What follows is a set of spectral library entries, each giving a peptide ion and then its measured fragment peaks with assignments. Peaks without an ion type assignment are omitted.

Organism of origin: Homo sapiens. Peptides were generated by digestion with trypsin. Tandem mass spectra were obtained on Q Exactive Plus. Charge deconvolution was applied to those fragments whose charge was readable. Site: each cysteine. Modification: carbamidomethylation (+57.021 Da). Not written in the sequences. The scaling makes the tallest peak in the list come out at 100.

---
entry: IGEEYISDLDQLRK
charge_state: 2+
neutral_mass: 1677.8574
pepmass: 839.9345
peaks:
- mz: 974.524
  intensity: 100
  ion: "y8"
- mz: 1087.610
  intensity: 56
  ion: "y9"
- mz: 1250.669
  intensity: 26
  ion: "y10"
- mz: 316.114
  intensity: 25
  ion: "internal-GEE"
- mz: 544.355
  intensity: 22
  ion: "y4"
- mz: 772.466
  intensity: 18
  ion: "y6"
- mz: 887.494
  intensity: 11
  ion: "y7"
- mz: 659.384
  intensity: 7
  ion: "y5"
- mz: 171.112
  intensity: 7
  ion: "b2"
- mz: 300.155
  intensity: 6
  ion: "b3"
- mz: 136.076
  intensity: 6
  ion: "immonium Y"
Reliability: 99%